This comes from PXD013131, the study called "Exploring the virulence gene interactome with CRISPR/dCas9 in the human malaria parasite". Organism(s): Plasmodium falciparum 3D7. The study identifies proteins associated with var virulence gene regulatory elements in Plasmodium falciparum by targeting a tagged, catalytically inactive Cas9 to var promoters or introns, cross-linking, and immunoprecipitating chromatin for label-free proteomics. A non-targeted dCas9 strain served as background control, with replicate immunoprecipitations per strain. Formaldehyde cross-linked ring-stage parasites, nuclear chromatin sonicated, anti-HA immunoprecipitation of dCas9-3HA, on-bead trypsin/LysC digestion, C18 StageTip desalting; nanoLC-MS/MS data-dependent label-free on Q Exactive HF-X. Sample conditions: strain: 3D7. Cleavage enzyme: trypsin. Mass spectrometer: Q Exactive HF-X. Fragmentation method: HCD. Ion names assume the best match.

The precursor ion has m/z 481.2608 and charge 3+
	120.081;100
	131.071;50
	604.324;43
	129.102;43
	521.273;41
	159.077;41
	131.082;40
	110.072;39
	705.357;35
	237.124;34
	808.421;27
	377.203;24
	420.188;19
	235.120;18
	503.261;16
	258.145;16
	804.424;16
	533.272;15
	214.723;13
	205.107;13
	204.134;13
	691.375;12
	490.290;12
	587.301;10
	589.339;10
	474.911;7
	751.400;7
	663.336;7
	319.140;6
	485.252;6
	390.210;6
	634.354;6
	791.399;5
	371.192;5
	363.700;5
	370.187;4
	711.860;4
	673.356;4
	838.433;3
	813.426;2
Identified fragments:
m/z 120.081: immonium F
m/z 604.324: y(5)
m/z 129.102: y(1)-18
m/z 521.273: b(5)
m/z 808.421: y(7)
m/z 377.203: y(3)
m/z 503.261: b(5)-18
m/z 258.145: y(2)-18
m/z 533.272: y(10)^2+
m/z 691.375: b(7)
m/z 490.290: y(4)
m/z 587.301: y(5)-17
m/z 751.400: y(6)
m/z 319.140: internal GFN
m/z 634.354: b(6)
m/z 791.399: y(7)-17
m/z 673.356: b(7)-18
m/z 838.433: b(8)
Best hit: KTFSGIGFNLTEK
Posterior probability: 0.99
PTMs: none; Molecular formula: C66H104N16O20; Cleavages seen: 7 of 12; Precursor neutral mass: 1440.761 Da; Residues whose order the peaks leave open: K1-F3, S4-G5, T11-K13